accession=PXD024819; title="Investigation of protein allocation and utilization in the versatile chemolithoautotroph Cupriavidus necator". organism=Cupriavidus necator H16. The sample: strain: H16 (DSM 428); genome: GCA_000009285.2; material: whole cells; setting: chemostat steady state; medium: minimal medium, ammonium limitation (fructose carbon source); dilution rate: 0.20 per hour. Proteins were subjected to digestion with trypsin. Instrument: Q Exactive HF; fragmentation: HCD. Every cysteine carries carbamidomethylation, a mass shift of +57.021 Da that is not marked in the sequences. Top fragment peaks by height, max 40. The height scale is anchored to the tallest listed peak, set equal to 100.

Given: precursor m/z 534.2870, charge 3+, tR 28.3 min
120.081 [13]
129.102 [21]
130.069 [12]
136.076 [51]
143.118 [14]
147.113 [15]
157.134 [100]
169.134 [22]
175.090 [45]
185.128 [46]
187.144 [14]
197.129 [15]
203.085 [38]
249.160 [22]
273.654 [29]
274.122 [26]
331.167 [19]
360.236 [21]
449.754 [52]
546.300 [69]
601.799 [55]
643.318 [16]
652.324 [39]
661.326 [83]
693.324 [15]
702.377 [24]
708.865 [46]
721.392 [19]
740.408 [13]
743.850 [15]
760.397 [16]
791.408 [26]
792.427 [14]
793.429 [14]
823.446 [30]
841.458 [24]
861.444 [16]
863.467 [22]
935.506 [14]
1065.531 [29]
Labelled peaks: 147.113 -> y1+ +K, 360.236 -> y3+ +GR, 546.300 -> y5+ +GE, 273.654 -> y5++, 661.326 -> y6+ +D, 331.167 -> y6++, 760.397 -> y7+ +V, 861.444 -> y8+ +T, 1065.531 -> y10+ +GF, 601.799 -> y11++ +H, 652.324 -> y12++ +T, 708.865 -> y13++ +L, 185.128 -> b2+ +AL, 740.408 -> b7+, 841.458 -> b8+ +T, 129.102 -> y1-H2O+, 643.318 -> y6-H2O+, 823.446 -> b8-H2O+, 157.134 -> a2+, 120.081 -> F immonium
Candidates: {"ALLTHGFTVDGEGRK": "99%"}
Modified residues: none
Error: +1.4 ppm
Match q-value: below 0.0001
Species: Cupriavidus necator
Precursor neutral mass: 1599.839 Da
Residues whose order the peaks leave open: A1-L2, G6-F7, G11-E12, G13-R14